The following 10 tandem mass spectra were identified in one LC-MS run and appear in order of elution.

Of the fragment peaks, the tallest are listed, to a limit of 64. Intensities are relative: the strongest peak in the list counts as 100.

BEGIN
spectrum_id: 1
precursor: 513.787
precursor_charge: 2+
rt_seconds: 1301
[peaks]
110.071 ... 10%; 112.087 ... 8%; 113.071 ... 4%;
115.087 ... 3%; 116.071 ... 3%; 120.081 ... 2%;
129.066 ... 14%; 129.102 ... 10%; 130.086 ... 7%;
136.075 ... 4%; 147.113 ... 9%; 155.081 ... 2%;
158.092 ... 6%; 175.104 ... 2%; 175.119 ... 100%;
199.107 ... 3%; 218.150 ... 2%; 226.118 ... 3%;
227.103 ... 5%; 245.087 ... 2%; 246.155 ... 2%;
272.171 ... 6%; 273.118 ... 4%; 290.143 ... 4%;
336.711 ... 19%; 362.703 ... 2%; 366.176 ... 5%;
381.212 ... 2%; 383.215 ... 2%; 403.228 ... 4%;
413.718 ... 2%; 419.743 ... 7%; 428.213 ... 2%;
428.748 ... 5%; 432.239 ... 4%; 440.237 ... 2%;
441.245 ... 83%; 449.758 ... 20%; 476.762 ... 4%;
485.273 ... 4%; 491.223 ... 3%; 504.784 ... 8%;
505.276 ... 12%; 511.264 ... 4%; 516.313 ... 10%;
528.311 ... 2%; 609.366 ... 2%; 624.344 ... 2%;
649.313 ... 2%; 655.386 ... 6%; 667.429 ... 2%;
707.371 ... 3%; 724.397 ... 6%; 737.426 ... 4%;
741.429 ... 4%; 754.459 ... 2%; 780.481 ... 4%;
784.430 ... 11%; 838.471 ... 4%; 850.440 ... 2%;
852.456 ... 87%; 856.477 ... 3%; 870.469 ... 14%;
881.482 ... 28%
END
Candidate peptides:
1. GAPERILDR - confident, 99%
Mods: none; Formula: C43H75N15O14; Calculated mass: 1025.5618 Da
Fragment ions: y1 175.12, b8 852.46, y7-17(2+) 441.25, y7-17 881.48, y7(2+) 449.76, y5(2+) 336.71, b2 129.07, parent-17(2+) 505.28, y6-17 784.43, y4 516.31, parent-18(2+) 504.78, imm. R-17 112.09, y5-17 655.39, int. PERILD 724.40, y1-17 158.09, int. PE 227.10, y2 290.14, b5 511.26, b7 737.43, y8(2+) 485.27, y2-17 273.12, y3 403.23, y8-17(2+) 476.76, b3 226.12, int. PE-28 199.11, b6 624.34, int. PERIL 609.37

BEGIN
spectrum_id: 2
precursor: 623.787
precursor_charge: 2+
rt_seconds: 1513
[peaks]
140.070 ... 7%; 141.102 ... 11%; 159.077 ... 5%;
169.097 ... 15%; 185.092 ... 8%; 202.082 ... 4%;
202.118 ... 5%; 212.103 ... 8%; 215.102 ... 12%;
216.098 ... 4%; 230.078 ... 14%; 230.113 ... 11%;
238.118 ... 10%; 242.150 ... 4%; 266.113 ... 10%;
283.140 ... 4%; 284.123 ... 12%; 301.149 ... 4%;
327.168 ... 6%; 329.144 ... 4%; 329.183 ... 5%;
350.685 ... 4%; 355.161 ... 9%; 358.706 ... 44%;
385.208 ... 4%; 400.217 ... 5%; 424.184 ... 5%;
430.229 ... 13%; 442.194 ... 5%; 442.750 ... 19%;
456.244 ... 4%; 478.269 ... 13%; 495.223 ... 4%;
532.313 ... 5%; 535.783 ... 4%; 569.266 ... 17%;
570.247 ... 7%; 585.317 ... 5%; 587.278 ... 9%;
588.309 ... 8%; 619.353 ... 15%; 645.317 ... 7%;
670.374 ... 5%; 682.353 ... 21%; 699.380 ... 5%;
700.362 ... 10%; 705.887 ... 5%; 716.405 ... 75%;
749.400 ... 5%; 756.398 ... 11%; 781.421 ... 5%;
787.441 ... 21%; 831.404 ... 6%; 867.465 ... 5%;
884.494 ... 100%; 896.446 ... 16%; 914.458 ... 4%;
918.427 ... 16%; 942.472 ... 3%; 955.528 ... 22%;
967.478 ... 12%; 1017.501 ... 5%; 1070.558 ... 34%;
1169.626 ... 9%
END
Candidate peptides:
1. NDVSWSQPGEK - probable, 90%
Mods: none; Formula: C53H79N15O20; Calculated mass: 1245.5626 Da
Fragment ions: y8 918.43, b2 230.08, y4 430.23, y6 645.32, y7 831.40, y9 1017.50, a2 202.08, b3 329.14, a3 301.15
Probably co-isolated: QTAASAGLVDAPAPSAASRK (3+, m/z 623.66): b2 230.11, b7 587.28, y6 619.35, b8 700.36, y7 716.41, y8 787.44, y9 884.49, b10 914.46, y10 955.53, y11 1070.56, y12 1169.63

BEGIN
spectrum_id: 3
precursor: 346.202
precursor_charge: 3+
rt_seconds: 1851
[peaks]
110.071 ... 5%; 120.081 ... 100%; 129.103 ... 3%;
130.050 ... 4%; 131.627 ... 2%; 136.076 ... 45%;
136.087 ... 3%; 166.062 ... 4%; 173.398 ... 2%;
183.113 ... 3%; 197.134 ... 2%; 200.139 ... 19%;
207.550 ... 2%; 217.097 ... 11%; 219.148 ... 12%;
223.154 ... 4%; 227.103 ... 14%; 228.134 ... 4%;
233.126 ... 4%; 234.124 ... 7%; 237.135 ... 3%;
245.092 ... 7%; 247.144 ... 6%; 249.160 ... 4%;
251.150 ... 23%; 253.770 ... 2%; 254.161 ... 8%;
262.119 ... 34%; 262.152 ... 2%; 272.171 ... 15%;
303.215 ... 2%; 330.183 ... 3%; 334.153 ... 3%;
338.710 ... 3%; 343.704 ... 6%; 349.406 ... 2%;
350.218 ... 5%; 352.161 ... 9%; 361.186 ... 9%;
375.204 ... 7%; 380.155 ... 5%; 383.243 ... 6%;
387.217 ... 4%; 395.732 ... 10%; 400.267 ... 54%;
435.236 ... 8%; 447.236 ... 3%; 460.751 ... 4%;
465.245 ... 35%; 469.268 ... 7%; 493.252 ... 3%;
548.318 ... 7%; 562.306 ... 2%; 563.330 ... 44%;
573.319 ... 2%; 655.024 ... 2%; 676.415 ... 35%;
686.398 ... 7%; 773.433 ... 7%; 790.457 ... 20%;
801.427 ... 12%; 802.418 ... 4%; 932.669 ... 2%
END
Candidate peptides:
1. VFNLYPRK - confident, 99%
Mods: none; Formula: C50H77N13O11; Calculated mass: 1035.5866 Da
Fragment ions: imm. F 120.08, y3 400.27, imm. Y 136.08, y4 563.33, y5 676.42, int. FN 262.12, y6 790.46, int. NL-28 200.14, a2 219.15, y6(2+) 395.73, b3 361.19, int. PR 254.16, int. FN-28 234.12, y6-17 773.43, int. FNL 375.20, y7(2+) 469.27, b2 247.14, y3-17 383.24, y7-17(2+) 460.75, y6-17(2+) 387.22, int. NL 228.13, y5(2+) 338.71, y1-18 129.10, y2 303.22

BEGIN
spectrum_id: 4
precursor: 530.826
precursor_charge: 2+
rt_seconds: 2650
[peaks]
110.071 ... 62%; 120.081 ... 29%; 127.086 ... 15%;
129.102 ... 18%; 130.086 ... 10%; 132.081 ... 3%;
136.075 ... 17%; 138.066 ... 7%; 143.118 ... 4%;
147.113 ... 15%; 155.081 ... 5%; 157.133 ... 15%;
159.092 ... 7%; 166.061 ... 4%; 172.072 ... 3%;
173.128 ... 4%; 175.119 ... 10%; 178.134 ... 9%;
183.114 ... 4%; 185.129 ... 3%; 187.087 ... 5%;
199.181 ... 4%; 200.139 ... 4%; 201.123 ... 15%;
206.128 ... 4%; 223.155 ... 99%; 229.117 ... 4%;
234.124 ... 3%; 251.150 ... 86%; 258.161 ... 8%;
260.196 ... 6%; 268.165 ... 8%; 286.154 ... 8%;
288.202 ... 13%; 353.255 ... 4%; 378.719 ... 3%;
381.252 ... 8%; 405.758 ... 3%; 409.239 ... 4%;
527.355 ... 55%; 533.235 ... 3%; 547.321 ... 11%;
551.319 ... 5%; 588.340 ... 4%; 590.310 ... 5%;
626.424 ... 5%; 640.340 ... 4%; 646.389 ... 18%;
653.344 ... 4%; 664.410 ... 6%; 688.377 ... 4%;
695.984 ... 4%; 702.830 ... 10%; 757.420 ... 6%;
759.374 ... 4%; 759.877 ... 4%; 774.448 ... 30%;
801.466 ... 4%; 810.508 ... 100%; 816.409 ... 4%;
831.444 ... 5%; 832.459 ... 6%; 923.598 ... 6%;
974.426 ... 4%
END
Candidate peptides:
1. HLPSVPGLLK - confident, 99%
Mods: none; Formula: C50H85N13O12; Calculated mass: 1059.6441 Da
Fragment ions: y8 810.51, a2 223.16, b2 251.15, imm. H 110.07, y5 527.36, y1-18 129.10, y1 147.11, int. PG-28 127.09, y1-17 130.09, int. PGLL 381.25, int. PGL 268.17, y9 923.60, y2 260.20, int. PSVPGL 551.32, int. PG 155.08, y6 626.42, b7 688.38, b8 801.47, y8(2+) 405.76

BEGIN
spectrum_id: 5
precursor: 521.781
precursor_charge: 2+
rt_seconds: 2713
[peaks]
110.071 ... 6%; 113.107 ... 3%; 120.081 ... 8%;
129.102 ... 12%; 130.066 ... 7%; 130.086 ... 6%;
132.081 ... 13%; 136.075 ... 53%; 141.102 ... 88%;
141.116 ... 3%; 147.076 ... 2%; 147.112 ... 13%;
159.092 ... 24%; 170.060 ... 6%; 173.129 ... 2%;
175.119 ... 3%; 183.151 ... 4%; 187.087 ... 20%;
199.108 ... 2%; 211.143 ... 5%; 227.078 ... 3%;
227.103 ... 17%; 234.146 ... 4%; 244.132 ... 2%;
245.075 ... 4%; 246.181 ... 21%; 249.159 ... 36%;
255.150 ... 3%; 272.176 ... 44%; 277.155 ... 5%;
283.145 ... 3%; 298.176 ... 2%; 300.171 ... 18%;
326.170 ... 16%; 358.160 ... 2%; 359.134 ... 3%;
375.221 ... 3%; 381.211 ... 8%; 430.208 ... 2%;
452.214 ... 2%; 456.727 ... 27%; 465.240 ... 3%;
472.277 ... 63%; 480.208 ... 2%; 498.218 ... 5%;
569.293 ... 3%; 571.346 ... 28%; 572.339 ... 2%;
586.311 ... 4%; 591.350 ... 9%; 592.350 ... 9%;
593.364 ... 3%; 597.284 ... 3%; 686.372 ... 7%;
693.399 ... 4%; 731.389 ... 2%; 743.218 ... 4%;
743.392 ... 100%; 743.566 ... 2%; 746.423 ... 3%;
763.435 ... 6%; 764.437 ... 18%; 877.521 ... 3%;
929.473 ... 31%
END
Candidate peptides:
1. LWGDVPEVK - confident, 99%
Mods: none; Formula: C49H75N11O14; Calculated mass: 1041.5495 Da
Fragment ions: y7 743.39, y4 472.28, a2 272.18, y8 929.47, y5 571.35, y8-17(2+) 456.73, imm. W 159.09, y2 246.18, b2 300.17, int. PE 227.10, int. VPE 326.17, y1 147.11, y1-18 129.10, y6 686.37, y1-17 130.09, int. WGD 359.13, y3 375.22, y8(2+) 465.24, int. PE-28 199.11

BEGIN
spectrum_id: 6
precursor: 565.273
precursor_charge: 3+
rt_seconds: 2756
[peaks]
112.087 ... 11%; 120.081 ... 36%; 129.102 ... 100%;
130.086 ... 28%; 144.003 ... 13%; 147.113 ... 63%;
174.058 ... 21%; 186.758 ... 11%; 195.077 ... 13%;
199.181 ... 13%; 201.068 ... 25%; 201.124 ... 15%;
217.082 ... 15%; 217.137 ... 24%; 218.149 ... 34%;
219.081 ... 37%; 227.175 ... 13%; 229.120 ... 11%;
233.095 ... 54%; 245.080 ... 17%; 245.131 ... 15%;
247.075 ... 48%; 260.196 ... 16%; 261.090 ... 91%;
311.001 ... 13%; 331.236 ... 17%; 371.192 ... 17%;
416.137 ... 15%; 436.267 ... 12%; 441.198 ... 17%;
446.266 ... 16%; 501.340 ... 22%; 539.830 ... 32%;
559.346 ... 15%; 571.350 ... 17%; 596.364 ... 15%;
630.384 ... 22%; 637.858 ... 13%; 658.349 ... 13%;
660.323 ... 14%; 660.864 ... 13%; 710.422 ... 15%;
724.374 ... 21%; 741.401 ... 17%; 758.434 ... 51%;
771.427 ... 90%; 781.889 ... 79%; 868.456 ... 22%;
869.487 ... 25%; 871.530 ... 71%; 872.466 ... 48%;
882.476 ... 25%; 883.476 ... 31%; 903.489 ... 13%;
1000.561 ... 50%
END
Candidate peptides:
1. MDEGNFKTPDIDLAK - confident, 99%
Mods: none; Formula: C73H116N18O26S; Calculated mass: 1692.8029 Da
Fragment ions: y1-18 129.10, y7 771.43, y14(2+) 781.89, y1 147.11, y9 1000.56, b2 247.08, y8 872.47, a2 219.08, imm. F 120.08, y2 218.15, y1-17 130.09, y13(2+) 724.37, y3 331.24, int. PDID 441.20, y4 446.27, y5 559.35, y2-17 201.12

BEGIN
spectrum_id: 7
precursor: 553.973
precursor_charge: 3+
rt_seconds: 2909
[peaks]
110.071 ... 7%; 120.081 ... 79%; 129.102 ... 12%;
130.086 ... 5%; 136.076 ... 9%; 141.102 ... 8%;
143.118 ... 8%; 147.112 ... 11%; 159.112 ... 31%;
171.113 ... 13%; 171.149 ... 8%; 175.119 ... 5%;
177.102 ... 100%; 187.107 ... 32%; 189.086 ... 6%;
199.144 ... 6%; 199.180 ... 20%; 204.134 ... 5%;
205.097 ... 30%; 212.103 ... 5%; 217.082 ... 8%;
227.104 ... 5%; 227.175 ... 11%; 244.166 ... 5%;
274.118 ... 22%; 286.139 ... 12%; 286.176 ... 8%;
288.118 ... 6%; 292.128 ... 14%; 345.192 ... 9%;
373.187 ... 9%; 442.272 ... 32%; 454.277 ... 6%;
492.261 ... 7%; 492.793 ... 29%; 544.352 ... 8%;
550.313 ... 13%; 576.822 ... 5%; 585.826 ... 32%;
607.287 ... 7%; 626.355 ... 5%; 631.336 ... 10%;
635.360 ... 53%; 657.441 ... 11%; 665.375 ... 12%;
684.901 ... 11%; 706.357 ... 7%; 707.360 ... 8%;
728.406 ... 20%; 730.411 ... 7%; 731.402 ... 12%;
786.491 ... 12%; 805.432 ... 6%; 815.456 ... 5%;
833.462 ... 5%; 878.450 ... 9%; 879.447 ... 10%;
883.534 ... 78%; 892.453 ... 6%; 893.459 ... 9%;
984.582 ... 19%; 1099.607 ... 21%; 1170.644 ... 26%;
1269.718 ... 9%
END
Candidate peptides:
1. GFSVVADTPELQRIK - confident, 99%
Mods: none; Formula: C74H122N20O23; Calculated mass: 1658.8992 Da
Fragment ions: a2 177.10, imm. F 120.08, y7 883.53, y11(2+) 635.36, y10(2+) 585.83, y7(2+) 442.27, int. SV 187.11, int. SV-28 159.11, b2 205.10, y8(2+) 492.79, y10 1170.64, b3-18 274.12, y9 1099.61, y13(2+) 728.41, y8 984.58, b3 292.13, int. VA 171.11, y9(2+) 550.31, int. VAD 286.14, y1-18 129.10, y1 147.11, y5 657.44, y11 1269.72, b4-18 373.19, int. VV-28 171.15, int. SVV 286.18, int. DT 217.08, y4 544.35, int. VA-28 143.12, int. DT-28 189.09, int. ADT 288.12, int. VV 199.14, y10-18(2+) 576.82, int. PE 227.10, y1-17 130.09, y11-18(2+) 626.36

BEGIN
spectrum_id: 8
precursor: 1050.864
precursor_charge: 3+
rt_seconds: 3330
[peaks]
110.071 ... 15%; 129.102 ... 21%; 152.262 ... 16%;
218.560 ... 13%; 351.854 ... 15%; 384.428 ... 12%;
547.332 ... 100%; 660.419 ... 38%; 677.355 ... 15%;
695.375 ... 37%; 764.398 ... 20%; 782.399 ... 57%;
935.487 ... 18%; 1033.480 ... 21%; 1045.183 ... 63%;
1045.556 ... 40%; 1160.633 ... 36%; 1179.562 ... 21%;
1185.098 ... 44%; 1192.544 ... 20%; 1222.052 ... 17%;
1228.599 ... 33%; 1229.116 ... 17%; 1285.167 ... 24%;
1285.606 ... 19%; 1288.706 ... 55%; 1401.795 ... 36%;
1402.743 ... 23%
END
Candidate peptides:
1. PGPTQTLSPNGENNNDIIQDNGTIIPFRK - probable, 90%
Mods: none; Formula: C135H216N40O47; Calculated mass: 3149.5742 Da
Fragment ions: y4 547.33, parent-17(3+) 1045.18, b8 782.40, y11 1288.71, y21(2+) 1185.10, y5 660.42, b7 695.38, y10 1160.63, y12 1401.80, y22(2+) 1228.60, y23(2+) 1285.17, b12 1179.56, y1-18 129.10, b11-17 1033.48, b8-18 764.40, b7-18 677.36

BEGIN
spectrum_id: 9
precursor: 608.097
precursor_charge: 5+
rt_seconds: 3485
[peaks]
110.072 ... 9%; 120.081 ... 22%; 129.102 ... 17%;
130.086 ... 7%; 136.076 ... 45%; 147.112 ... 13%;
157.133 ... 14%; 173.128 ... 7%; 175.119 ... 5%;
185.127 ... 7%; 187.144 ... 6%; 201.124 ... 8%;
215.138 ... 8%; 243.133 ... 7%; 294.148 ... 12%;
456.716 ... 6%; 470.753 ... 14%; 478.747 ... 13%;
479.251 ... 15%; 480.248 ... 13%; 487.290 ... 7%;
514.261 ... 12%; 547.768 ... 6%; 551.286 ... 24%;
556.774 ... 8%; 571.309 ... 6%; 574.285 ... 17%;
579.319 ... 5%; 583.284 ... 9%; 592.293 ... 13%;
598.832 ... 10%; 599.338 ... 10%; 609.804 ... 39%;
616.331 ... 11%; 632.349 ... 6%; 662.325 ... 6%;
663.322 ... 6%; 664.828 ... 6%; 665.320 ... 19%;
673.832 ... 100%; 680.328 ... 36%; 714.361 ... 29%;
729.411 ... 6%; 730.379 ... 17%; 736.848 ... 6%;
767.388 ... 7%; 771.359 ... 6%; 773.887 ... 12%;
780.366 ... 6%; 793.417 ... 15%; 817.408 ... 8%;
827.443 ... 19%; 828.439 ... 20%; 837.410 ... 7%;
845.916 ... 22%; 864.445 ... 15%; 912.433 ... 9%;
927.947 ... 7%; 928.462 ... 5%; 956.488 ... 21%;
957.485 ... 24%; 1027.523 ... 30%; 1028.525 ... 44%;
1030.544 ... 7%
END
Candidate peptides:
1. KHEALMSDLSAYGSSIQALREQAQSC(cam)R - probable, 90%
Mods: carbamidomethylation on C26; Formula: C125H206N40O44S2; Calculated mass: 3035.4553 Da
Fragment ions: b12(2+) 673.83, imm. Y 136.08, y10(2+) 609.80, b16(2+) 845.92, b12-17(2+) 665.32, y12(2+) 730.38, y9(2+) 574.29, b11(2+) 592.29, y13(2+) 773.89, imm. H 110.07, b8 912.43, b11-18(2+) 583.28, b10(2+) 556.77, y14(2+) 817.41, b16-17(2+) 837.41, b8(2+) 456.72, b10-18(2+) 547.77, b7-17 780.37, b12-18(2+) 664.83, b14-18(2+) 736.85, y1 175.12, b5 579.32
Probably co-isolated: TIRPMDIEAIEASVM(ox)K (3+, m/z 607.31): y1 147.11, b2 215.14, y2 294.15, y4 480.25, y5 551.29, b5 599.34, y6 680.33, b6 714.36, y7 793.42, b7 827.44, y8 864.45, b8 956.49, b9 1027.52

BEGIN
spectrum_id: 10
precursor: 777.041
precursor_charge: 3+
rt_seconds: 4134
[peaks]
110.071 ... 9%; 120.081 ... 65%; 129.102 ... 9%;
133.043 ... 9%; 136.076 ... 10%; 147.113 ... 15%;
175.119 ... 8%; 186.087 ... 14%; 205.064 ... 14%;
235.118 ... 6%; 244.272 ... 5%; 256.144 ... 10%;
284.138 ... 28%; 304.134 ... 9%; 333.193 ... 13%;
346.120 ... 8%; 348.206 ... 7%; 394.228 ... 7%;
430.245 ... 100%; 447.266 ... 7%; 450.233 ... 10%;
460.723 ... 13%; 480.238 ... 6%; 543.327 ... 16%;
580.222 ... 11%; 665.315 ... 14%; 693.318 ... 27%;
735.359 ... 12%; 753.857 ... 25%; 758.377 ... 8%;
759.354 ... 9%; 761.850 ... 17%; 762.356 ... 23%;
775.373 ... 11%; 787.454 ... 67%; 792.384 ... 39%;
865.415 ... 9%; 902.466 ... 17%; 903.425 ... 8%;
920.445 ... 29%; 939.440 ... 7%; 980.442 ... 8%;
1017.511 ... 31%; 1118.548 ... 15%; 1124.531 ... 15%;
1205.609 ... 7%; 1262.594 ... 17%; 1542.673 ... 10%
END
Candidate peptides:
1. ANC(cam)PHIVQFGSTDDPFLPWK - confident, 99%
Mods: carbamidomethylation on C3; Formula: C107H153N27O30S; Calculated mass: 2328.0997 Da
Fragment ions: y3 430.25, y6 787.45, imm. F 120.08, b7 792.38, y8 1017.51, b8 920.45, int. PW 284.14, b6 693.32, y7 902.47, y11 1262.59, y4 543.33, y1 147.11, y9 1118.55, b10 1124.53, a6 665.32, b2 186.09, y2 333.19, b8(2+) 460.72, b5 580.22, int. PW-28 256.14, b14 1542.67, imm. C(cam) 133.04, y1-18 129.10, imm. H 110.07, b3 346.12, b8-17 903.43, y6(2+) 394.23, int. PH 235.12

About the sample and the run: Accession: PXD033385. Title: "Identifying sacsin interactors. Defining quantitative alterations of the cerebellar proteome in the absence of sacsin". Organisms in this study: Homo sapiens and Mus musculus. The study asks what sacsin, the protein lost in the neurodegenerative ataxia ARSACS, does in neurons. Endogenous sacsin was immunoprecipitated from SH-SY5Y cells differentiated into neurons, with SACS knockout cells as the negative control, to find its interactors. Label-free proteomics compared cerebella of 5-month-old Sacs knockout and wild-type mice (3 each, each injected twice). The sample: strain: C57BL/6; material: cerebellum; genotype: wild type; extract: whole tissue lysate (8 M urea); method: Orbitrap Exploris 480. The proteins had been digested by trypsin. Fragment ions were generated by HCD.